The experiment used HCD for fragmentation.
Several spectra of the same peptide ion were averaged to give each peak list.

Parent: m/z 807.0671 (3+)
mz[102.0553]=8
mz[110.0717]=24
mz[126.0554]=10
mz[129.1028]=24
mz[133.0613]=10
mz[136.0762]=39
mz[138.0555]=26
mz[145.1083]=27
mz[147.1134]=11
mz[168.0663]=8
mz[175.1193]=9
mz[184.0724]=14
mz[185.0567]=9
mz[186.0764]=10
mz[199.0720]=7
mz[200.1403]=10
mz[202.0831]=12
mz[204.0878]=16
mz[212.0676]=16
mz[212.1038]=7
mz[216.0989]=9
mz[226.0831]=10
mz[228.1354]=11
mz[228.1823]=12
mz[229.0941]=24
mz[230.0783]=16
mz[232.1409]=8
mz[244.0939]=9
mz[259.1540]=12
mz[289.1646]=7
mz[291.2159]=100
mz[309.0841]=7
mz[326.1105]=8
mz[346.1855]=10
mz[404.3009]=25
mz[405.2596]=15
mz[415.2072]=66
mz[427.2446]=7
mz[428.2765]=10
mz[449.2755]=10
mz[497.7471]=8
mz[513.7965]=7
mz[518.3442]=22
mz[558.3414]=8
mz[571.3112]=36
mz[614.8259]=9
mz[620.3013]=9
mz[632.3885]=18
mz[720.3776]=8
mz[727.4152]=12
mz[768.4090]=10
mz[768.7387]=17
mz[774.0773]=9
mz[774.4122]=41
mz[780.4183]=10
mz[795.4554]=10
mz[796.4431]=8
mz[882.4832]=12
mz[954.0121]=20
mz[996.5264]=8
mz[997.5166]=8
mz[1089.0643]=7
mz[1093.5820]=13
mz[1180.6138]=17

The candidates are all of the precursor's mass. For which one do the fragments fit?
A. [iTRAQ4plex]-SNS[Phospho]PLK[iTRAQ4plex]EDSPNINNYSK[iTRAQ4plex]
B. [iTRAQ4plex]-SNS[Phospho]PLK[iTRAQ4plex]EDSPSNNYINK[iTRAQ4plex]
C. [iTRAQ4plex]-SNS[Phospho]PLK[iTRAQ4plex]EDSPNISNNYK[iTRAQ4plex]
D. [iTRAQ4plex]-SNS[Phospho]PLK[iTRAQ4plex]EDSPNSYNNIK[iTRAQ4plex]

D, which is [iTRAQ4plex]-SNS[Phospho]PLK[iTRAQ4plex]EDSPNSYNNIK[iTRAQ4plex]. The counts of b and y ions that match are 9 for A, 11 for B, 9 for C and 13 for D.

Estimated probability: 99%
Peak assignments: 291.22 = y1, 404.30 = y2, 518.34 = y3, 632.39 = y4, 795.46 = y5, 882.48 = y6, 996.53 = y7, 1093.58 = y8, 1180.61 = y9, 954.01 = y14 2+, 232.14 = b1, 346.19 = b2, 620.30 = b8 2+, 415.21 = b3-H3PO4, 449.28 = b6-H3PO4 2+, 513.80 = b7-H3PO4 2+, 571.31 = b8-H3PO4 2+, 614.83 = b9-H3PO4 2+, 720.38 = b11-H3PO4 2+, 774.41 = p-H3PO4 3+, 184.07 = int NS-H2O, 200.14 = int NI-CO, 202.08 = int NS, 212.10 = int PN, 228.14 = int NI, 229.09 = int NN, 727.42 = int PLK[iTRAQ4plex]ED, 102.06 = imm(E), 136.08 = imm(Y), 145.11 = cleaved tag, 997.52 = y7 isotope